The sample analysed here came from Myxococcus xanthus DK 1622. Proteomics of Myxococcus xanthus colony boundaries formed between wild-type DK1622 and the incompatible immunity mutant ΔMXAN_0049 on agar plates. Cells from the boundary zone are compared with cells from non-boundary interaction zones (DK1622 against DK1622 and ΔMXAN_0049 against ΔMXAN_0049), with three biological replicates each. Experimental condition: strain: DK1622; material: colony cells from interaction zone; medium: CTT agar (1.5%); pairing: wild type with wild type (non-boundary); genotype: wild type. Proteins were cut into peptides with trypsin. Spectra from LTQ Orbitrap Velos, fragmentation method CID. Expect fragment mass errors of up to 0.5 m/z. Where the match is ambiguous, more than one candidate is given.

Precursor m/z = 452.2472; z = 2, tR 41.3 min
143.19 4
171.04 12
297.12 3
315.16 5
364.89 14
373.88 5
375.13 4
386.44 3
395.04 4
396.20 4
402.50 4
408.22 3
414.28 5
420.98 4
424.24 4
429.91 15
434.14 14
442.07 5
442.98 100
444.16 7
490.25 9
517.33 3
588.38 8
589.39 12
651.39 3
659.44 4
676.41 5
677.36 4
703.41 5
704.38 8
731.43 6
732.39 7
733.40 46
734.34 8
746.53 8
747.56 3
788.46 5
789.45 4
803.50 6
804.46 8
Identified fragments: parent-H2O++ (442.98), y7 (733.40), y5 (589.39), b2 (171.04), y4 (490.25), y8 (804.46), y7 M+1 (734.34), y6 (676.41), b4 (315.16), b5 (414.28), y6-NH3 (659.44), b5-H2O (396.20), a2 (143.19), b4-H2O (297.12)
Possible sequences:
1. VAGSVDLSR, firm
Elemental formula: C37H66N12O14; Protein's organism: Myxococcus xanthus; Residues whose order the peaks leave open: D6-R9